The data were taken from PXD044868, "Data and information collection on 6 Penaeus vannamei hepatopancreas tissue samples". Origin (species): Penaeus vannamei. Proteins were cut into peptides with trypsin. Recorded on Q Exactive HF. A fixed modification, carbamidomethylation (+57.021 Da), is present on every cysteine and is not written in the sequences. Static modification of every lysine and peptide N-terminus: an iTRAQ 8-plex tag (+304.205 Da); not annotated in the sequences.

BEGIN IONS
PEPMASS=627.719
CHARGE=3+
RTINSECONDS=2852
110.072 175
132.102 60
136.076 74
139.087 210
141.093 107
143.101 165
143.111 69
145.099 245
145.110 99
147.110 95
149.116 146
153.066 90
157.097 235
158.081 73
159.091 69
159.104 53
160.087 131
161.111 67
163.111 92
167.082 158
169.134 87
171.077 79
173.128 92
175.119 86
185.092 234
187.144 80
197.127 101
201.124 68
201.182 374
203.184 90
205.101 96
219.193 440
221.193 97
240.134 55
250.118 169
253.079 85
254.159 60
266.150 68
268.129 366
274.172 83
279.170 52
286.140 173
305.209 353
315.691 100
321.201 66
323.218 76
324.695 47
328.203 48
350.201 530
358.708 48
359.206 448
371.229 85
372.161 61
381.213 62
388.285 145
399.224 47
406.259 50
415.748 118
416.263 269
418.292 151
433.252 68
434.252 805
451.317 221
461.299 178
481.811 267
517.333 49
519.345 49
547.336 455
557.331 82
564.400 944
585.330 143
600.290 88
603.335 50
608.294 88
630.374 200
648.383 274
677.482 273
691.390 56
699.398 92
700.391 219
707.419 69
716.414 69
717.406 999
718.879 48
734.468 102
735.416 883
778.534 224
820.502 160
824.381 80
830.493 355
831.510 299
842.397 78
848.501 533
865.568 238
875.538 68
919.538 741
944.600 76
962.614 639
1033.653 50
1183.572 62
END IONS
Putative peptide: EITSLAPSTIKI [50%]; or EITSLAPSTLKI [50%]
Mass alone cannot separate the I and L versions.
Precursor neutral mass: 1880.135 Da
Fragment annotation under the best match: 132.10 [y1+] | 157.10 [int. PS-CO] | 167.08 [int. PS-H2O] | 173.13 [int. SL-CO] | 185.09 [int. PS] | 201.12 [int. SL] | 268.13 [int. PST-H2O] | 286.14 [int. PST] | 305.21 [whole tag] | 399.22 [int. PSTI] | 406.26 [a1+] | 434.25 [b1+] | 481.81 [y6++] | 517.33 [y7++] | 519.35 [a2+] | 547.34 [b2+] | 564.40 [y2+] | 630.37 [b3-H2O+] | 648.38 [b3+] | 677.48 [y3+] | 707.42 [a4+] | 717.41 [b4-H2O+] | 734.47 [int. STIK] | 735.42 [b4+] | 778.53 [y4+] | 820.50 [a5+] | 830.49 [b5-H2O+] | 848.50 [b5+] | 865.57 [y5+] | 875.54 [b11++] | 919.54 [b6+] | 944.60 [y6-H2O+] | 962.61 [y6+] | 1033.65 [y7+]